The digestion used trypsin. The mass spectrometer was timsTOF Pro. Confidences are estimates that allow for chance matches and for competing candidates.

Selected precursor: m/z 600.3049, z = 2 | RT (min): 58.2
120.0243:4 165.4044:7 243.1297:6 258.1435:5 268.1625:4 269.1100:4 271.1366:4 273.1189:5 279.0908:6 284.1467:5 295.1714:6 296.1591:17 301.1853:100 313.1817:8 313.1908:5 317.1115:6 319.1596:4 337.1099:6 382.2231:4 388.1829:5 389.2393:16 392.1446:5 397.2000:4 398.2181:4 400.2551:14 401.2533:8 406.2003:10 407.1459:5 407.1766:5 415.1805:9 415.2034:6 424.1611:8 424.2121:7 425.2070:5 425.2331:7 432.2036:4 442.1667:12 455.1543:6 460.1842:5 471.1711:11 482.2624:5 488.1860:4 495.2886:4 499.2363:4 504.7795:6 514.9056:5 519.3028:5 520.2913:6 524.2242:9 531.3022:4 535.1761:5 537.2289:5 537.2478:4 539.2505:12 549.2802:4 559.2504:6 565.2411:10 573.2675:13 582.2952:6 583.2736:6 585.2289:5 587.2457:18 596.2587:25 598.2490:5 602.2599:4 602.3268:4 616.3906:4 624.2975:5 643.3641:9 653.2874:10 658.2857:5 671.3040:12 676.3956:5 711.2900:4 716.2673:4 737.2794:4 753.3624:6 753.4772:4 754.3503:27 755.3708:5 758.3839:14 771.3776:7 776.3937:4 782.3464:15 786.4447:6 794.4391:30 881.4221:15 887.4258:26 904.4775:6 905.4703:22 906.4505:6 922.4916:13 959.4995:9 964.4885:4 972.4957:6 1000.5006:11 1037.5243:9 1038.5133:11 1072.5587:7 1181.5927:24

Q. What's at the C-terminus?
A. Lysine [K].

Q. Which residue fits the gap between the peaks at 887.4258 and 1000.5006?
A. The gap is 113.0748, which matches leucine or isoleucine (L/I), residue mass 113.0841.

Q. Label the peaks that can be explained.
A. 301.1853 = y3+, 400.2551 = y4+, 643.3641 = y6+, 758.3839 = y7+, 887.4258 = y8+, 1000.5006 = y9+, 313.1908 = b3+, 295.1714 = b3-H2O+, 296.1591 = b3-NH3+, 424.2121 = b4-H2O+, 425.2070 = b4-NH3+, 539.2505 = b5-H2O+, 596.2587 = b6-H2O+, 782.3464 = b7-H2O+, 881.4221 = b8-H2O+, 415.1805 = internal-IEDG

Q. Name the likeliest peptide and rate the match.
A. QAIEDGWVPGK
Confidence: 99%

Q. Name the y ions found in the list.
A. y3, y4, y6, y7, y8 and y9.

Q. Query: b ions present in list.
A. b3.

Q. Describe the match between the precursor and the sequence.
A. Calc. m/z 600.3064, error -2.5 ppm.

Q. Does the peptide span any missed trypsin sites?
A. No missed cleavages.